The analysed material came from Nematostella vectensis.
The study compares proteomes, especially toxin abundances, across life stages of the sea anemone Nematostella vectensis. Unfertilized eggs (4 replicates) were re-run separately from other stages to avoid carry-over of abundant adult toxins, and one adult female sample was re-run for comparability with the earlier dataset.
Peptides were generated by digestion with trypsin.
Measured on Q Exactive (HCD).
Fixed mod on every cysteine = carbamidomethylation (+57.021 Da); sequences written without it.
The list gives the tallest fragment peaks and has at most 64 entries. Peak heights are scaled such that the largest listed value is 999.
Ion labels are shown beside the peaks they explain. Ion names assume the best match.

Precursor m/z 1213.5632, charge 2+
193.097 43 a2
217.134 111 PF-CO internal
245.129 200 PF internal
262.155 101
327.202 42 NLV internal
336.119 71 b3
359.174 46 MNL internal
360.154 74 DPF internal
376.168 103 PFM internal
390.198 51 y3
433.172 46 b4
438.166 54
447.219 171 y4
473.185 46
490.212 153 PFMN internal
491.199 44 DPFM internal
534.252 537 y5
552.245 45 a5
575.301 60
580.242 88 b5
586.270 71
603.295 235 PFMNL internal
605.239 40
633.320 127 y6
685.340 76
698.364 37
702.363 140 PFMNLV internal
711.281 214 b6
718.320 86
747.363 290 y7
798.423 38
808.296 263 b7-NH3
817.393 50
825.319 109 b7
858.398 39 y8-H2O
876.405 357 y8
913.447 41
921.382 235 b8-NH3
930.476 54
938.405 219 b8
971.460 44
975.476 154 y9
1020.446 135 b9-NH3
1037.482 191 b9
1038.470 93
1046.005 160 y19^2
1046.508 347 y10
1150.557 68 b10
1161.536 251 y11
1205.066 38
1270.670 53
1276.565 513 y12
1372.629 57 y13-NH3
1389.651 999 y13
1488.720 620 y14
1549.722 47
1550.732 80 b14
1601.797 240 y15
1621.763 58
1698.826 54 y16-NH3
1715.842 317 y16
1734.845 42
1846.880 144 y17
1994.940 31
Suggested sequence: GYDPFMNLVLDDAVENVSGNEK
Chance of being right: 0.99
Other candidates: nothing close
Modifications: none
Calculated mass: 2425.1108 Da
Mass error: +0.4 ppm
Bonds covered: 17 of 21
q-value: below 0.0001
Residues the ladder does not order: G1-D3, N20-K22